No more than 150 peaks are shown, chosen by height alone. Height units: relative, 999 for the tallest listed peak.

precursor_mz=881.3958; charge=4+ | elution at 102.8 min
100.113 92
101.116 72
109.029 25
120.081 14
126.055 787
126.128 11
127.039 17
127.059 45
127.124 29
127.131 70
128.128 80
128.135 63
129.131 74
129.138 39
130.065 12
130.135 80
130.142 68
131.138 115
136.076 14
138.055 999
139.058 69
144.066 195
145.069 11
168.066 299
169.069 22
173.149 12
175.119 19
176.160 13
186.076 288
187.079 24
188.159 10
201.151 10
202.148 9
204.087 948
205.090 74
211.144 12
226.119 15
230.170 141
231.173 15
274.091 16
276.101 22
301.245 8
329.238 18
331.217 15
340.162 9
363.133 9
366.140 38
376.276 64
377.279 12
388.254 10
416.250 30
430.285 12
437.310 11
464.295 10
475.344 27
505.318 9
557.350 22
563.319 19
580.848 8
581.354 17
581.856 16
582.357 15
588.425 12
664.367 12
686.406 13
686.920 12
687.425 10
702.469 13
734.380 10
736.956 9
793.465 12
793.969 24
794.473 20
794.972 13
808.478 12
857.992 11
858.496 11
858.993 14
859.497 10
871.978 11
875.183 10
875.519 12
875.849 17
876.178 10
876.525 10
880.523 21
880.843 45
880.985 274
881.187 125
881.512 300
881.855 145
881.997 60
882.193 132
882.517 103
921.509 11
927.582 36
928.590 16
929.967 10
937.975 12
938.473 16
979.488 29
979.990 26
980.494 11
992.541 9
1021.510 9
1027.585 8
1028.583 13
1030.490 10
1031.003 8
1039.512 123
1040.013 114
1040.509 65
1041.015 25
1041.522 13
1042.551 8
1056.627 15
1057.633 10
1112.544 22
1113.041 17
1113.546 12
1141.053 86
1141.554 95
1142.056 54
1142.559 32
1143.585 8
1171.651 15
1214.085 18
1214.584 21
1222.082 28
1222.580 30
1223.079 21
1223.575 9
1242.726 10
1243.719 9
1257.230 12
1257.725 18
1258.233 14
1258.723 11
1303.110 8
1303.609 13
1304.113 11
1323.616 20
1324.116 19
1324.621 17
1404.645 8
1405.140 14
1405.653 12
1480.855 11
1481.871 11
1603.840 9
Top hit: (+229.16)-WFTSGLASN(+1647.61)SSWFR (strong, 90%)
Error: +2.7 ppm; Order not fixed by the main ion series: S4-L6, A7-F13
Fragment assignments:
y1 175.119
b1 416.250
b2 563.319
b3 664.367
b6 921.509
a1 388.254
oxonium HexNAc fragment 138.055
oxonium HexNAc fragment 144.066
oxonium HexNAc-2H2O 168.066
oxonium HexNAc-H2O 186.076
oxonium HexNAc 204.087
oxonium HexHexNAc 366.140
Y0²⁺ 937.975
Y1²⁺ 1039.512
Y1+Fuc²⁺ 1112.544
Y2²⁺ 1141.053
Y2+Fuc²⁺ 1214.085
Y3²⁺ 1222.082
imm(F) 120.081
tag ion 230.170
tag reporter 126.128
tag reporter 127.124
tag reporter 127.131
tag reporter 128.128
tag reporter 128.135
tag reporter 129.131
tag reporter 129.138
tag reporter 130.135
tag reporter 130.142
tag reporter 131.138
oxonium HexNAc fragment isotope 139.058
oxonium HexNAc fragment isotope 145.069
oxonium HexNAc-2H2O isotope 169.069
oxonium HexNAc-H2O isotope 187.079
oxonium HexNAc isotope 205.090
tag ion isotope 231.173
Y0²⁺ isotope 938.473
Y1²⁺ isotope 1040.013
Y1²⁺ 2nd isotope 1040.509
Y1²⁺ 3rd isotope 1041.015
Y1+Fuc²⁺ isotope 1113.041
Y1+Fuc²⁺ 2nd isotope 1113.546
Y2²⁺ isotope 1141.554
Y2²⁺ 2nd isotope 1142.056
Y2²⁺ 3rd isotope 1142.559
Y2+Fuc²⁺ isotope 1214.584
Y3²⁺ isotope 1222.580
Y3²⁺ 2nd isotope 1223.079
Y3²⁺ 3rd isotope 1223.575

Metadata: This sample is of Canis lupus familiaris origin. Recorded for this sample: material: cerebrospinal fluid. The proteins underwent trypsin digestion. The instrument was Q Exactive Plus.